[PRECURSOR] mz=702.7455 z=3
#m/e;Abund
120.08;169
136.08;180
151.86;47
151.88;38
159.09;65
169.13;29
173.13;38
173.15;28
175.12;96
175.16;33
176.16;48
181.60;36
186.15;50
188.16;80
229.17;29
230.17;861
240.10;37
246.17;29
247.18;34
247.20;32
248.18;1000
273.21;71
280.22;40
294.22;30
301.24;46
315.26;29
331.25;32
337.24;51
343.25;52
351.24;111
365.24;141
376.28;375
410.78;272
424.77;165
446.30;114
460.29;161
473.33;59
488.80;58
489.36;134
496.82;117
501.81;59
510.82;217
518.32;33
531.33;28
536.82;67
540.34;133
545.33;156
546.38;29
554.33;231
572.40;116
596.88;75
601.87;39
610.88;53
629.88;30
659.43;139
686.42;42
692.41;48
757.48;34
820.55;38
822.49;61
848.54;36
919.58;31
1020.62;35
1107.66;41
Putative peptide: (+229.16)-K(+229.16)NFATSLYSM(+15.99)IK(+229.16) (high, 99%)
Modified residues: a TMT 6/10/11-plex tag on the N-terminus, a TMT 6/10/11-plex tag on K1, oxidation on M10 and a TMT 6/10/11-plex tag on K12; Monoisotopic mass: 2105.2163 Da; Error: -0.8 ppm; Cleavages seen: 10 of 11; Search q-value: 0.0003; Organism: Rattus norvegicus; Residues the ladder does not order: S9-M10
Fragment matches:
120.08,immonium F
136.08,immonium Y
230.17,tag ion
294.22,b1^2
351.24,b2^2
376.28,y1
424.77,b3^2
460.29,b4^2
489.36,y2
501.81,b5-18^2
510.82,b5^2
545.33,b6-18^2
554.33,b6^2
572.40,y3-64
601.87,b7-18^2
610.88,b7^2
659.43,y4-64
692.41,b8^2
820.55,a3
822.49,y5-64
848.54,b3
919.58,b4
1020.62,b5
1107.66,b6

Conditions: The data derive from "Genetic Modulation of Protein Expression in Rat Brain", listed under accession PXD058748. The sample material stems from Rattus norvegicus. Conditions of this sample: material: whole brain. The digestion used trypsin. Tandem mass spectra were obtained on Orbitrap Fusion by means of HCD fragmentation.